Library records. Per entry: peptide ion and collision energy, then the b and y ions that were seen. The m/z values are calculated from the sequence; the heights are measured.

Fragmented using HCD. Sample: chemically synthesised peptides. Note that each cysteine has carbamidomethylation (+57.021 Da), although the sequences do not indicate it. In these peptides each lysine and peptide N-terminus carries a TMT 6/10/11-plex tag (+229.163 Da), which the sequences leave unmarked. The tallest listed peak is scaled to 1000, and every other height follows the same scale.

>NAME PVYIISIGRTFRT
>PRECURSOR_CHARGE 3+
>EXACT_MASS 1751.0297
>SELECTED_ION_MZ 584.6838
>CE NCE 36
MZ,I,Annotation
589.355,1000,b_3
702.439,762,b_4
426.291,286,b_2
815.523,190,b_5
524.283,143,y_4
663.880,143,y_11++
738.942,143,b_11++
423.235,95,y_3
614.884,95,b_9++
713.414,95,y_12++
902.555,95,b_6
525.806,48,y_9++
665.408,48,b_10++
937.521,48,y_8
$$$$

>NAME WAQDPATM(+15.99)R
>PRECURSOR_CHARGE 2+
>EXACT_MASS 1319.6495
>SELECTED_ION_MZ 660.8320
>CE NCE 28
MZ,I,Annotation
730.372,1000,b_4
591.292,820,y_5
416.250,90,b_1
175.119,60,y_1
615.345,60,b_3
487.287,50,b_2
905.415,20,y_8
898.462,10,b_6
$$$$

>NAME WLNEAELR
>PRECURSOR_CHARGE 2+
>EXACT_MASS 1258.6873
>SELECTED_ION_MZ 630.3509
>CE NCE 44
MZ,I,Annotation
288.203,1000,y_2
175.119,850,y_1
416.250,460,b_1
772.419,450,b_4
643.377,360,b_3
488.283,290,y_4
844.452,280,y_7
529.334,270,b_2
843.456,260,b_5
972.499,170,b_6
417.246,100,y_3
731.368,90,y_6
617.325,60,y_5
$$$$